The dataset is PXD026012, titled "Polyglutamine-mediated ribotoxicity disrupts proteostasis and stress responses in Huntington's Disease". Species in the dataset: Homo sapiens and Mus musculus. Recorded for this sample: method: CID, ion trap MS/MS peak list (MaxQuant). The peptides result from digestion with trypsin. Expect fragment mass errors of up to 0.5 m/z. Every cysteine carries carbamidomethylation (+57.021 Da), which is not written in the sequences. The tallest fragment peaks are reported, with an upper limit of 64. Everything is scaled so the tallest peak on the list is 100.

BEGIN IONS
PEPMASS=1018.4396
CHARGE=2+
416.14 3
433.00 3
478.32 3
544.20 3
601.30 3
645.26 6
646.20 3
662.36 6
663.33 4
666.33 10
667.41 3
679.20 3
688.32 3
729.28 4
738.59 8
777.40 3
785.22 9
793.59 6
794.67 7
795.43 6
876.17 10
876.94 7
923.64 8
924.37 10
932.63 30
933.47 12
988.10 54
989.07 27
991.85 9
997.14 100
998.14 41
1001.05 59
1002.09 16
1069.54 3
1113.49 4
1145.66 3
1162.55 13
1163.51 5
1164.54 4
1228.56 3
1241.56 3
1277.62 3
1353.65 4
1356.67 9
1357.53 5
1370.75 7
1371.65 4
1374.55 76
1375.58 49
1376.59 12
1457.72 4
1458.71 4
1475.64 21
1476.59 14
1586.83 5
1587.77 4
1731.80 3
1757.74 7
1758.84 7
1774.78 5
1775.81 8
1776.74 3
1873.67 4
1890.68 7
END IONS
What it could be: {"(+43.01)-ELFQTPDHTEESTTDDK": "80%"}
Precursor neutral mass: 2034.865 Da
Peak labels: 1374.55 (y12), 1375.58 (y12+i), 932.63 (y16²⁺), 1475.64 (y13), 1476.59 (y13+i), 1162.55 (y10), 876.17 (y15²⁺), 666.33 (y6), 924.37 (y8), 1356.67 (y12-H2O), 923.64 (y16-H2O²⁺), 1758.84 (b15-NH3+i), 1370.75 (b11), 1757.74 (b15-NH3), 645.26 (b5-NH3), 662.36 (b5), 1163.51 (y10+i), 1774.78 (b15), 1353.65 (b11-NH3), 1371.65 (b11+i), 478.32 (y4), 646.20 (b5-NH3+i), 777.40 (y7-H2O), 667.41 (y6+i), 1277.62 (y11), 1241.56 (b10), 544.20 (b4-NH3)